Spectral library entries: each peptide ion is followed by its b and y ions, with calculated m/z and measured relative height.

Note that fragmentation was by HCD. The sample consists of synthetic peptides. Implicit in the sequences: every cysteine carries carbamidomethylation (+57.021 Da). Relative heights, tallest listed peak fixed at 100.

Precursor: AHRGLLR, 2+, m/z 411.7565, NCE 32
175.1190 100 y_1
209.1033 58 b_2
324.7007 12 b_6²⁺
365.2044 13 b_3
376.2379 13 y_6²⁺
458.3085 55 y_4
535.3099 23 b_5
648.3940 53 b_6

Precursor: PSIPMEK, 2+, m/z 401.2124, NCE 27
147.1128 15 y_1
185.0921 32 b_2
276.1554 15 y_2
298.1761 7 b_3
395.2289 4 b_4
407.1959 6 y_3
504.2487 100 y_4
526.2694 1 b_5
617.3327 21 y_5
655.3120 1 b_6
704.3647 48 y_6

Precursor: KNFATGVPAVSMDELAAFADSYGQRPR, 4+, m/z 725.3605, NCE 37
175.1190 9 y_1
243.1452 7 b_2
272.1717 24 y_2
307.1801 1 y_5²⁺
359.6978 3 b_7²⁺
388.7117 2 y_6²⁺
390.2136 6 b_3
408.2242 7 b_8²⁺
428.2728 2 y_3
432.2278 70 y_7²⁺
443.7427 3 b_9²⁺
461.2507 5 b_4
489.7412 4 y_8²⁺
493.2769 1 b_10²⁺
525.2598 8 y_9²⁺
536.7929 1 b_11²⁺
556.3314 1 y_4
562.2984 6 b_5
598.7940 21 y_10²⁺
613.3528 4 y_5
619.3198 29 b_6
634.3126 36 y_11²⁺
669.8311 57 y_12²⁺
718.3882 91 b_7
724.3480 1 b_14²⁺
726.3731 42 y_13²⁺
727.6846 2 y_20³⁺
776.4162 3 y_6
790.8944 60 y_14²⁺
848.4079 65 y_15²⁺
863.4482 40 y_7
886.4781 34 b_9
913.9282 38 y_16²⁺
957.4442 100 y_17²⁺
978.4752 4 y_8
985.5466 8 b_10
1006.9784 34 y_18²⁺
1042.4969 22 y_19²⁺
1049.5123 5 y_9
1072.5786 4 b_11
1091.0233 19 y_20²⁺
1196.5807 4 y_10
1267.6178 4 y_11
1318.6460 2 b_13
1338.6549 3 y_12
1447.6886 1 b_14
1451.7390 1 y_13

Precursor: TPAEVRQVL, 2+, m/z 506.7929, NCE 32
132.1019 8 y_1
199.1077 24 b_2
231.1703 3 y_2
270.1448 10 b_3
327.6821 1 b_6²⁺
359.2289 1 y_3
391.7114 15 b_7²⁺
399.1874 6 b_4
407.7427 1 y_7²⁺
441.2456 7 b_8²⁺
456.2691 94 y_8²⁺
515.3300 14 y_4
614.3984 39 y_5
654.3569 3 b_6
743.4410 52 y_6
782.4155 7 b_7
814.4781 100 y_7
881.4839 3 b_8
911.5309 18 y_8

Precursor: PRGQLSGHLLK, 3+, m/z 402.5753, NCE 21
147.1128 40 y_1
156.0949 1 b_3²⁺
220.1242 25 b_4²⁺
254.1611 11 b_2
255.6736 15 y_4²⁺
260.1969 20 y_2
276.6663 20 b_5²⁺
284.1843 12 y_5²⁺
311.1826 6 b_3
320.1823 25 b_6²⁺
327.7003 28 y_6²⁺
348.6930 4 b_7²⁺
373.2809 16 y_3
384.2423 11 y_7²⁺
417.2225 74 b_8²⁺
439.2412 84 b_4
473.7645 100 b_9²⁺
476.7823 3 y_9²⁺
510.3398 11 y_4
530.3065 53 b_10²⁺
552.3253 23 b_5
554.8329 4 y_10²⁺
567.3613 53 y_5
639.3573 3 b_6
654.3933 66 y_6
696.3787 9 b_7
767.4774 5 y_7
833.4377 4 b_8
946.5217 1 b_9

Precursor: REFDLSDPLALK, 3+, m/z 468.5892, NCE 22
147.1128 3 y_1
260.1969 3 y_2
271.1891 38 y_5²⁺
274.6268 4 b_4²⁺
286.1510 3 b_2
328.7025 10 y_6²⁺
331.1689 5 b_5²⁺
331.2340 5 y_3
372.2185 5 y_7²⁺
374.6848 9 b_6²⁺
428.7606 2 y_8²⁺
432.1983 1 b_7²⁺
433.2194 5 b_3
444.3181 4 y_4
480.7247 3 b_8²⁺
537.2667 1 b_9²⁺
541.3708 77 y_5
548.2463 100 b_4
572.7853 1 b_10²⁺
656.3978 36 y_6
661.3304 50 b_5
743.4298 43 y_7
748.3624 8 b_6
856.5139 2 y_8
863.3893 14 b_7
960.4421 1 b_8
1144.5634 1 b_10

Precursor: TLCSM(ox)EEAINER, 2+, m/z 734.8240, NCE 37
175.1190 75 y_1
215.1390 70 b_2
304.1616 22 y_2
375.1697 24 b_3
418.2045 57 y_3
531.2885 48 y_4
602.3256 100 y_5
731.3682 73 y_6
860.4108 93 y_7
1007.4462 17 y_8
1094.4783 22 y_9
1254.5089 17 y_10

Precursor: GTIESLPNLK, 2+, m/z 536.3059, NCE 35
147.1128 14 y_1
159.0764 13 b_2
260.1969 11 y_2
272.1605 5 b_3
374.2398 5 y_3
401.2031 3 b_4
457.2713 1 y_8²⁺
471.2926 100 y_4
488.2351 1 b_5
584.3766 13 y_5
671.4086 58 y_6
800.4512 52 y_7
812.4149 1 b_8
913.5353 11 y_8